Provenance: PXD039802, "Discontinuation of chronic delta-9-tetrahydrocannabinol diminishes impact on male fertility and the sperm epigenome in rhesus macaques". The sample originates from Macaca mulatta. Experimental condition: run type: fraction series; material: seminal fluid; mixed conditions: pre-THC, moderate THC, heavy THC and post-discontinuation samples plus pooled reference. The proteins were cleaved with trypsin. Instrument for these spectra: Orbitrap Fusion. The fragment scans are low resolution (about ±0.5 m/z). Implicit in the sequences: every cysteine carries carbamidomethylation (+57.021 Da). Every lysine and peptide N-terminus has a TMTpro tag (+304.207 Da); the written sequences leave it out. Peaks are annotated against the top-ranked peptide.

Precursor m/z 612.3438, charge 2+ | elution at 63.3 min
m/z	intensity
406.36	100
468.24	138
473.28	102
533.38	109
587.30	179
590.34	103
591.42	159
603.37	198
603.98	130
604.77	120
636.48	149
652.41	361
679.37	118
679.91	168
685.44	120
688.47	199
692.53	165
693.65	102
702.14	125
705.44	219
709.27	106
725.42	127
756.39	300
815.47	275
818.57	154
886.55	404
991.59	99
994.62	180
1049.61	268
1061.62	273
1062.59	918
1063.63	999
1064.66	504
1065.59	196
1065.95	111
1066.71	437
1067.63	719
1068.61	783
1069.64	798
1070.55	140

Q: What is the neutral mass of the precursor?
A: It comes to 1222.673 Da, via (m/z − 1.00728) × 2.

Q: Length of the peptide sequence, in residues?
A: Residues: 7.

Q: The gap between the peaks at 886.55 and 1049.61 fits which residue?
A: For a gap of 163.06, the match is tyrosine (Y), with residue mass 163.06.

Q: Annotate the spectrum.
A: [(468.24, "b1"), (603.37, "parent-H2O++"), (652.41, "b3"), (685.44, "y5"), (756.39, "y6"), (815.47, "b4"), (886.55, "b5"), (1049.61, "b6")]

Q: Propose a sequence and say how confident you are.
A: YAIYAYR, probability 0.99